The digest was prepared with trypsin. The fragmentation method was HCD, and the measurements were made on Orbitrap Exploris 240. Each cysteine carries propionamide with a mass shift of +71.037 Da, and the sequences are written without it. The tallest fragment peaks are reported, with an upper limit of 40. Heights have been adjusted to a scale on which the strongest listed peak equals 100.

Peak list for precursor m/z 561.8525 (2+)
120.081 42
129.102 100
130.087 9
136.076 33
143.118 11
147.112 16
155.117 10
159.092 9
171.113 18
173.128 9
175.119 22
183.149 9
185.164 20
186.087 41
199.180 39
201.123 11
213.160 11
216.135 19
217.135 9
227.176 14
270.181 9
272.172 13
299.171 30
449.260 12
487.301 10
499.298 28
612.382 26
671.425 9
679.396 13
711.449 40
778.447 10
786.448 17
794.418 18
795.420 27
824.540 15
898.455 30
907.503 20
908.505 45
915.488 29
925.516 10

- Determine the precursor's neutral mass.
  By the relation M = (m/z − 1.00728) × 2, M is 1121.690 Da.

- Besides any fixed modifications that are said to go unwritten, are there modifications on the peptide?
  No.

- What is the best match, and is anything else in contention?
  * ANLIVLGAVPR (very high, 99%)

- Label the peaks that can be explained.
  m/z 175.12: y(1)
m/z 186.09: b(2)
m/z 270.18: internal-VLG
m/z 272.17: y(2)
m/z 299.17: b(3)
m/z 499.30: y(5)
m/z 612.38: y(6)
m/z 711.45: y(7)
m/z 824.54: y(8)

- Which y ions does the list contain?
  y1, y2, y5, y6, y7 and y8.

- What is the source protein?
  Armadillo repeat-containing protein 8 (Armc8, Q9DBR3), residues 55 to 65.